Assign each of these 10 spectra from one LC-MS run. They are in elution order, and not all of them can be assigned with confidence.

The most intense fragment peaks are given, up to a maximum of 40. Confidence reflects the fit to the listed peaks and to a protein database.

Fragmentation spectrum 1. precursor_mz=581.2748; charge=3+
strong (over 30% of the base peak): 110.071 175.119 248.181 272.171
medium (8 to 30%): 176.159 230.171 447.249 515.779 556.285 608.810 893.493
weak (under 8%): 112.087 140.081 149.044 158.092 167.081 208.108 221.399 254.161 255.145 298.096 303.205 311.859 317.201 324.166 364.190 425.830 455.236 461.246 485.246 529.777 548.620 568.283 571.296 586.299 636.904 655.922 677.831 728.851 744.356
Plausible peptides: unidentified

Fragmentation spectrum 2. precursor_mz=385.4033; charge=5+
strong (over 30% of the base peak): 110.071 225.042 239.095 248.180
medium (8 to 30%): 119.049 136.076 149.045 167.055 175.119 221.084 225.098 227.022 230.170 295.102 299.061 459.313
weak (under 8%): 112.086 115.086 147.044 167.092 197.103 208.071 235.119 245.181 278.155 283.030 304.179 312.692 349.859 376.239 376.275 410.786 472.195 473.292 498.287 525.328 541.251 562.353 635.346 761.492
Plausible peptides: unknown

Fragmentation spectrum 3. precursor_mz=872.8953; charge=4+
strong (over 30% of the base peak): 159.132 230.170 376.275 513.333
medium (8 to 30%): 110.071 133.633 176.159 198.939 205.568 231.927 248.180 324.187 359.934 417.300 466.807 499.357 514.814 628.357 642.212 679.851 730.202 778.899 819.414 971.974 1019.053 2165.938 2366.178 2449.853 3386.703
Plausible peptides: unidentified

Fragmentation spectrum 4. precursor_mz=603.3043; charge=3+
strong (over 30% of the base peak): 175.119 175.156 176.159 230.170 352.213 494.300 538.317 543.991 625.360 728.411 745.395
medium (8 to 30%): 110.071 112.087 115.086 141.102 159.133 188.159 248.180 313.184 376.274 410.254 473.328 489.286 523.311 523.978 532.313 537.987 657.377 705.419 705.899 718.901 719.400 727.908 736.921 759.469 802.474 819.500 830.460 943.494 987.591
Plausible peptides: unassigned

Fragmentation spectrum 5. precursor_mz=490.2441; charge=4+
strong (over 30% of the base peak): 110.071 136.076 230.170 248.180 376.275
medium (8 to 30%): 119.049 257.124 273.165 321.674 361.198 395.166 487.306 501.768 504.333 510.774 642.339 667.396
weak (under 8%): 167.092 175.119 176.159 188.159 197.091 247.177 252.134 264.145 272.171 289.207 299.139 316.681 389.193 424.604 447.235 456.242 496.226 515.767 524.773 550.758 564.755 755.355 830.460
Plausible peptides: unknown

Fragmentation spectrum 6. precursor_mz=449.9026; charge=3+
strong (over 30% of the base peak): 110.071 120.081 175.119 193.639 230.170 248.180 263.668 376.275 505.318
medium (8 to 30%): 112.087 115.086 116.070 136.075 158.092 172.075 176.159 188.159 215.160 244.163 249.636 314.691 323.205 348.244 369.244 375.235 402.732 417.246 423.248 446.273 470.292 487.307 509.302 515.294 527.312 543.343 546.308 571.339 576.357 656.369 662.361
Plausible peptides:
1. (tmt)-TRTFS(ph)ATVR - weak
Fragment matches: 112.087 = immonium R-NH3 | 120.081 = immonium F | 158.092 = y1-NH3 | 175.119 = y1 | 230.170 = tag ion | 244.163 = b2²⁺ | 375.235 = y3 | 402.732 = b5-H3PO4²⁺ | 417.246 = parent-H3PO4³⁺ | 446.273 = y4 | 470.292 = b2-NH3 | 515.294 = y5-H3PO4 | 571.339 = b3-NH3 | 662.361 = y6-H3PO4

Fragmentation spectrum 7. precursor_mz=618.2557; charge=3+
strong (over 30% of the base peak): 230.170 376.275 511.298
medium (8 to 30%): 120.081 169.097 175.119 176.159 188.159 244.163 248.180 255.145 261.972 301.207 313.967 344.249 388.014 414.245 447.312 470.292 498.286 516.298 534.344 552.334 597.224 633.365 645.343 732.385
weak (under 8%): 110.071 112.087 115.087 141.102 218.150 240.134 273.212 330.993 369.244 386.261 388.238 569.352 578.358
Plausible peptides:
1. (ac)-AAAPPS(ph)Y(ph)C(cam)FVAFPPR - very weak
Fragment matches: 112.087 = immonium R-NH3 | 120.081 = immonium F | 175.119 = y1 | 255.145 = y2-NH3 | 498.286 = y4-H2O | 516.298 = y4

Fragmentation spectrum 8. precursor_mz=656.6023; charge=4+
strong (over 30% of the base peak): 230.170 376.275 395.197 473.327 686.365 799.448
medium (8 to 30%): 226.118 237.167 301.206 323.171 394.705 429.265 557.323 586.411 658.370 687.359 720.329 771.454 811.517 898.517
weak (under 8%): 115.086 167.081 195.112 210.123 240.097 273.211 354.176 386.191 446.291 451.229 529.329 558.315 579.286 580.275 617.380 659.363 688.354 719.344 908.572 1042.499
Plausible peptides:
1. (tmt)-QALESQDTRISSRQSM(ox)SPK(tmt) - weak
Fragment matches: 230.170 = tag ion | 237.167 = y2²⁺ | 376.275 = y1 | 429.265 = b2 | 473.327 = y2

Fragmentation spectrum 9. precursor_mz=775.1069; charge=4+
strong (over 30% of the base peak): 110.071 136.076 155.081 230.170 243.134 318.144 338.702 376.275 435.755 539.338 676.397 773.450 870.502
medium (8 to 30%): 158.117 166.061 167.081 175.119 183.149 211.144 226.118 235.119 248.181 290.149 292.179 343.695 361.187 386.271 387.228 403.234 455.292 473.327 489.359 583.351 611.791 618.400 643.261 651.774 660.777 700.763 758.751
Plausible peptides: not identified

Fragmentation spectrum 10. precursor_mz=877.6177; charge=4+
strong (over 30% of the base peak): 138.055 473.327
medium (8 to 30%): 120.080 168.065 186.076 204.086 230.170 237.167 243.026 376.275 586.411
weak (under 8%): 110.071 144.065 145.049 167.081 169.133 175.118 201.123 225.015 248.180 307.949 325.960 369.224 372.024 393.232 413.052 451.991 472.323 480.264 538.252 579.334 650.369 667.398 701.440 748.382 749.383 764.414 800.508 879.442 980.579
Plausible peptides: unassigned

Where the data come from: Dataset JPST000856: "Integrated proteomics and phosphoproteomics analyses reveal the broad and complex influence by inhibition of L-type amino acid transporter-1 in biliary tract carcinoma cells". Species of origin: Homo sapiens. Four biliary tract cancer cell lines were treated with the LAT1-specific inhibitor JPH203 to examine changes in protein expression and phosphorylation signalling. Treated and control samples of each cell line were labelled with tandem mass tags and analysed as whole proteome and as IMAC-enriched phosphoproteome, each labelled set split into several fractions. The sample: strain: KKU-100; material: biliary tract cancer cells; extract: IMAC phosphopeptide enrichment. Proteins were digested with trypsin. Instrument used: Q Exactive.